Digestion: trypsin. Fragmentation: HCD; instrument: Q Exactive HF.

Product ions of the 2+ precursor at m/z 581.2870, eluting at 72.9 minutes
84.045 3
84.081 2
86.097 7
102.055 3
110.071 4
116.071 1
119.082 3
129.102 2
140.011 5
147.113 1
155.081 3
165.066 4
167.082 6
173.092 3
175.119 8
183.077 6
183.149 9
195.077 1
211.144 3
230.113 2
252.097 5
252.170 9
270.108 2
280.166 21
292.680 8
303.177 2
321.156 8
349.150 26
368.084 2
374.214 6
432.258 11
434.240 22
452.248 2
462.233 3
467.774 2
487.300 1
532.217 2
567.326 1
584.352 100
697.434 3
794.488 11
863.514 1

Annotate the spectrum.
175.119 [y1] | 303.177 [y2] | 374.214 [y3] | 487.300 [y4] | 584.352 [y5] | 292.680 [y5^2] | 697.434 [y6] | 794.488 [y7] | 368.084 [b3] | 567.326 [y5-NH3] | 863.514 [y8-H3PO4] | 432.258 [y8-H3PO4^2] | 467.774 [y9-H3PO4^2] | 183.077 [b2-H2O] | 270.108 [b3-H3PO4] | 102.055 [a1] | 173.092 [a2] | 183.149 [internal-PI-CO] | 211.144 [internal-PI] | 84.045 [E-H2O immonium] | 86.097 [L/I immonium]

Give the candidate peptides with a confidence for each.
EAS[Phospho]PIPIAQR [99%]

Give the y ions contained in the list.
y1, y2, y3, y4, y5, y6 and y7.

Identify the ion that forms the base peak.
That's y5 at m/z 584.352, in other words the last 5 residues (PIAQR), charge 1+.